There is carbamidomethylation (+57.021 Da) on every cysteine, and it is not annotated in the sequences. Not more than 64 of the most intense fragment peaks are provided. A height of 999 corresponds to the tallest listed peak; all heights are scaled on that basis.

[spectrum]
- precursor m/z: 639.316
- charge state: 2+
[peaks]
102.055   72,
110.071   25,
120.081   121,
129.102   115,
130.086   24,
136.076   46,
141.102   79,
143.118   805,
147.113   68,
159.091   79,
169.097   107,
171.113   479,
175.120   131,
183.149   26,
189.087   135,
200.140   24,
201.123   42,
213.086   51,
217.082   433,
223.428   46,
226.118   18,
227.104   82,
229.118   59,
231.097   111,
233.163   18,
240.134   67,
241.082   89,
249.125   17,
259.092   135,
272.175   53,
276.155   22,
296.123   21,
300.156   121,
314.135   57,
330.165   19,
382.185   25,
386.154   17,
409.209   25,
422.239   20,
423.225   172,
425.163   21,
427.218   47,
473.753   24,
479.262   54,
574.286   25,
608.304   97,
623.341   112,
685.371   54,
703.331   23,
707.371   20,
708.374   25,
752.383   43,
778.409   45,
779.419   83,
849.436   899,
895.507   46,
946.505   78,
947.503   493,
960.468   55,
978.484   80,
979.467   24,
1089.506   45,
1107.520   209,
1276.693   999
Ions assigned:
y1: 147.113
y2: 276.155
y3: 423.225
y5: 623.341
y6: 752.383
y7: 849.436
y8: 978.484
y9: 1107.520
b2: 171.113
b3: 300.156
y1-H2O: 129.102
y1-NH3: 130.086
y8-H2O: 960.468
y9-H2O: 1089.506
a2: 143.118
internal ES-CO: 189.087
internal SI: 201.123
internal ES: 217.082
internal EP: 227.104
internal VE: 229.118
internal EE-CO: 231.097
internal EE-H2O: 241.082
internal EE: 259.092
internal PES-H2O: 296.123
internal PES: 314.135
internal ESI: 330.165
internal PESI: 427.218
internal PESIF: 574.286
internal PESIFE: 703.331
Imm-E: 102.055
Imm-F: 120.081
Peptide: AVEEPESIFEK
Est. probability: 99%
Molecular formula: C57H88N12O21
Calculated mass: 1276.6187 Da
Matched intensity: 62%
Cleavages seen: 8 of 10
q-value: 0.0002
Stretches of unproven order: A1-V2, S7-I8

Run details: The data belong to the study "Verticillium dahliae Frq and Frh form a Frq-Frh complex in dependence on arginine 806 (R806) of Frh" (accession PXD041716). The sample is from Verticillium dahliae JR2. Sample details: strain: JR2; material: mycelium; medium: simulated xylem medium; time: 2 days; extract: GFP pull-down eluate. Protease used: trypsin. What were the spectra measured on? Q Exactive HF. Peaks come from MaxQuant's processed lists, in which most multiply charged fragments are given as 1+.